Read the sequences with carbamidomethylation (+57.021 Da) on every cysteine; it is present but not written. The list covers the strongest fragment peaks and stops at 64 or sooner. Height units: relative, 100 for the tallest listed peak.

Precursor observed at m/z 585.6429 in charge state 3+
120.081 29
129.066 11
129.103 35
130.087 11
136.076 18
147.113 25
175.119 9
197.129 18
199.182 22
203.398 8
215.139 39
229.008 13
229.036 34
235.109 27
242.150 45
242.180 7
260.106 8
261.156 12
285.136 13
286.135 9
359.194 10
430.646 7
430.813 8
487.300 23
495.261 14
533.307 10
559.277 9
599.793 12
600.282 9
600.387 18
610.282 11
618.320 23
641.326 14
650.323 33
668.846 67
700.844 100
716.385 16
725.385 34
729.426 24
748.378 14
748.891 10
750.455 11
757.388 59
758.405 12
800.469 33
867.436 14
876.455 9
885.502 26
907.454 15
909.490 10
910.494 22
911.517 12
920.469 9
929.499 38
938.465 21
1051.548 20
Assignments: 120.081 imm F, 129.103 y1-H2O, 130.087 y1-NH3, 136.076 imm Y, 147.113 y1, 242.150 b2, 261.156 y2, 286.135 y4++, 668.846 y12-CH4SO++, 700.844 y12++, 725.385 y13-CH4SO++, 748.378 y13-H2O++, 757.388 y13++
Hits:
  QLLEVVLAFGNYM[Oxidation]NK [50%]
  GAILTTM[Oxidation]LATRNFSGGK isolated at M+1 [5%]
Observed mass: 1753.907 Da

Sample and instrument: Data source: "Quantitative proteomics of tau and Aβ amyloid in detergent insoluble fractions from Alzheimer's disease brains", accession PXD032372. Sample origin: Homo sapiens. Digestion: trypsin. Acquisition: HCD on Orbitrap Eclipse.